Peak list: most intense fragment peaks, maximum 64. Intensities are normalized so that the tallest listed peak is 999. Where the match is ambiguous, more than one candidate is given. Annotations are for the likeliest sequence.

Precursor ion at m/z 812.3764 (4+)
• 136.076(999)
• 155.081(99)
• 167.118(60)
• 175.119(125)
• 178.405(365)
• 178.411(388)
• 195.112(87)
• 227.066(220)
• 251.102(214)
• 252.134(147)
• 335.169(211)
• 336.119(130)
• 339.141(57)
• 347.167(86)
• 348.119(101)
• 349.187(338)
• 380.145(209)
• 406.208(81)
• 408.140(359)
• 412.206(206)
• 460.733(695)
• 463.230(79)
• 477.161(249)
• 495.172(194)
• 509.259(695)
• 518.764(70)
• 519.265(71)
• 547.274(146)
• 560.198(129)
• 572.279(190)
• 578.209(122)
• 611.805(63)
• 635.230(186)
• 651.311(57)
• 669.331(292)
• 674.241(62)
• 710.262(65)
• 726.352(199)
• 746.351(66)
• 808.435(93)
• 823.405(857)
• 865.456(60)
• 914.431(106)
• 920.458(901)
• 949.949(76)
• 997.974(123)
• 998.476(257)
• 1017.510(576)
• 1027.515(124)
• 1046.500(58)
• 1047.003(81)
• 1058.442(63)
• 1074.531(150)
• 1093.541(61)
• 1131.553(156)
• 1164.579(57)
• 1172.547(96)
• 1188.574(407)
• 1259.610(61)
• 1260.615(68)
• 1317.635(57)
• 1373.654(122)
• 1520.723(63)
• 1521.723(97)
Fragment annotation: y1+ = 175.119; y3+ = 347.167; y6+ = 572.279; y7+ = 669.331; y7++ = 335.169; y8+ = 726.352; y9+ = 823.405; y9++ = 412.206; y10+ = 920.458; y10++ = 460.733; y11+ = 1017.510; y11++ = 509.259; y12+ = 1074.531; y13+ = 1131.553; y14+ = 1188.574; y15+ = 1259.610; y17+ = 1373.654; y26++ = 997.974; y27++ = 1046.500; b3+ = 408.140; b4+ = 495.172; b7+ = 710.262; b11+ = 1058.442; y32-NH3++ = 1260.615; y34-NH3++ = 1317.635; b2-H2O+ = 227.066; b4-H2O+ = 477.161; b5-H2O+ = 578.209; b6-H2O+ = 635.230; a3+ = 380.145; GP internal = 155.081; PP-CO internal = 167.118; PP internal = 195.112; YS internal = 251.102; GPP internal = 252.134; GPPP internal = 349.187; PGPPG internal = 406.208; imm. Y = 136.076; y26++ isotope = 998.476; y27++ isotope = 1047.003
Call: (ac)-SDYSTGGPPPGPPPPAGGGGGAGGAGGGPPPGPPGAGDR (confidence 99%)
Modified residues: acetylation on the N-terminus
Formula: C139H204N42O49
Calculated monoisotopic mass: 3245.4762 Da
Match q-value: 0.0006
Source protein: Far upstream element-binding protein 2 (KHSRP, Q92945)
Location: 2-40
Organism: Homo sapiens

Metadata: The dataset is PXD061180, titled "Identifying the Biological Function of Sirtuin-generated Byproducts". Sample from Homo sapiens. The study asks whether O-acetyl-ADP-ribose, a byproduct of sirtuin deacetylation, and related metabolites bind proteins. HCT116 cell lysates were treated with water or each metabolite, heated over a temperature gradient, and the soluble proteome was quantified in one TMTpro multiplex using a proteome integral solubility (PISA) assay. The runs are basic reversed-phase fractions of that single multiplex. The sample: strain: HCT116; material: cell lysate; extract: soluble fraction after 48-58 °C heat gradient; multiplexed treatments: water control, O-acetyl-ADP-ribose, ADP-ribose, nicotinamide, NAD, AMP (1 mM each). The protease here was trypsin. Instrument = Orbitrap Fusion Lumos; fragmentation = HCD.